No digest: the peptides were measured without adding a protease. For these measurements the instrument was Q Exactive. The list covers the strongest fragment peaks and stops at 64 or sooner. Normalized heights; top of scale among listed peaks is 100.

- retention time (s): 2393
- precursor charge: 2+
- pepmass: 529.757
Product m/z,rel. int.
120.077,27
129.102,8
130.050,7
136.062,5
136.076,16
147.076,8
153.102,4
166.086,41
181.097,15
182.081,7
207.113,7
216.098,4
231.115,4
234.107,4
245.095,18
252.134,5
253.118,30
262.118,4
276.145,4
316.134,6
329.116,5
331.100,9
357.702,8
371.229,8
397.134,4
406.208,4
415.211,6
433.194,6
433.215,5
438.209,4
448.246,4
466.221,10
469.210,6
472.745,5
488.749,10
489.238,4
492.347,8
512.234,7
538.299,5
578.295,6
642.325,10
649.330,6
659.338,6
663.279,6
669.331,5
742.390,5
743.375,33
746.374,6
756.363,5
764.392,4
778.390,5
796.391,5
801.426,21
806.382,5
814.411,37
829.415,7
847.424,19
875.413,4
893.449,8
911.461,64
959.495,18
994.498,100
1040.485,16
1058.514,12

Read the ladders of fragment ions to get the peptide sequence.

The precursor's neutral mass is 1057.499 Da, given m/z 529.757 and charge 2+.

Reading from the C-terminal end, the y series starts at water plus a proton (19.018):
y1 166.086: +147.068 = F
y2 253.118: +87.032 = S
y? 642.325: +389.207 = a gap, left open
y? 743.375: +101.050 = T
y? 814.411: +71.036 = A
y? 911.461: +97.050 = P
How far from the last y ion to MH+? 147.05 = M(+15.99)

Start at 1.007 (a proton) and follow the b series from the N-terminus:
b2 245.095: +244.088 = a gap, perhaps D + E, or M(+15.99) + P
b3 316.134: +71.039 = A
b? 806.382: +490.248 = a gap, left open
Spacing between the final b ion and MH+ minus water: 234.11 = a gap, perhaps A + Y, or F + S, or H + P

Putting the steps together: M(ox)PAT[389.207 Da]SF. This is not a full sequence.

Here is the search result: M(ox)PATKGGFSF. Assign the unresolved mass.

389.207 = KGGF (calculated 389.206)
Its calculated mass is 1057.490 Da, and the precursor gives 1057.499.

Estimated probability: 0.99
Fragment assignments: 166.086 y(1) | 253.118 y(2) | 642.325 y(6) | 743.375 y(7) | 814.411 y(8) | 911.461 y(9) | 245.095 b(2) | 316.134 b(3) | 806.382 b(8) | 796.391 y(8)-H2O | 893.449 y(9)-H2O | 181.097 b(2)-CH4SO | 252.134 b(3)-CH4SO | 538.299 b(6)-CH4SO | 742.390 b(8)-CH4SO | 829.415 b(9)-CH4SO | 875.413 b(9)-H2O | 438.209 b(9)-H2O 2+ | 778.390 a(8) | 262.118 int GGF